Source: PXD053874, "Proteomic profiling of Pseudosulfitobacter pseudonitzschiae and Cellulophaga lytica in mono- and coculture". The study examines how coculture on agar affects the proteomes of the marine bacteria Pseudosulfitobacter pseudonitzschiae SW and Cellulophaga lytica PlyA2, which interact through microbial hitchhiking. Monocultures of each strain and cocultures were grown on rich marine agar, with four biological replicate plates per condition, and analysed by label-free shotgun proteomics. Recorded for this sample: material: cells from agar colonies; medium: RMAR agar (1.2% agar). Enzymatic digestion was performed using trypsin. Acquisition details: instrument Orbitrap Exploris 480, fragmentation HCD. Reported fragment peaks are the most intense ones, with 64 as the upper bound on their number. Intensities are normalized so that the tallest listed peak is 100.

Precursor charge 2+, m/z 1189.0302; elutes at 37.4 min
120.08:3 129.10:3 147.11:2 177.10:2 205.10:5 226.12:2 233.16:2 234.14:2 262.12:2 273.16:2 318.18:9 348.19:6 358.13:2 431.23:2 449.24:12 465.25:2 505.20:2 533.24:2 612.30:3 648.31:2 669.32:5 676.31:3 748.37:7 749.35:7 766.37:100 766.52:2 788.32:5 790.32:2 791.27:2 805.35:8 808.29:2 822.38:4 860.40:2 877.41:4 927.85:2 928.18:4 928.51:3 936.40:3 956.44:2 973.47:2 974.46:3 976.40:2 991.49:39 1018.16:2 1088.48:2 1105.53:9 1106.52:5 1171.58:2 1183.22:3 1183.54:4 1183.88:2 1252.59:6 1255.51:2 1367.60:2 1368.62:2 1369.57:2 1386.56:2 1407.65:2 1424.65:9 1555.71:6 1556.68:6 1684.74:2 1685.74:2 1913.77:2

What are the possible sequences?
GFIFNNEMGDFNPQPGYTNSK (confidence 0.99)

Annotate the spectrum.
y1 at 147.11, y2 at 234.14, y3 at 348.19, y4 at 449.24, y5 at 612.30, y6 at 669.32, y7 at 766.37, y9 at 991.49, y10 at 1105.53, y11 at 1252.59, y13 at 1424.65, y15 at 1684.74, b2 at 205.10, b3 at 318.18, b4 at 465.25, b7 at 822.38, b12 at 1386.56, y1-H2O at 129.10, y4-H2O at 431.23, y7-H2O at 748.37, y7-NH3 at 749.35, y8-NH3 at 877.41, y9-H2O at 973.47, y9-NH3 at 974.46, b6-NH3 at 676.31, b7-NH3 at 805.35, b8-NH3 at 936.40, b11-NH3 at 1255.51, b12-NH3 at 1369.57, a2 at 177.10, int(PQ) at 226.12, int(FN) at 262.12, int(NNE) at 358.13, int(FNNE) at 505.20, int(PGYTN) at 533.24, imm(F) at 120.08, y15 isotope at 1685.74

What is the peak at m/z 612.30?
The annotation at m/z 612.30 is y5, which stands for the last 5 residues (YTNSK), charge 1+.

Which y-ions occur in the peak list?
y1, y2, y3, y4, y5, y6, y7, y9, y10, y11, y13 and y15.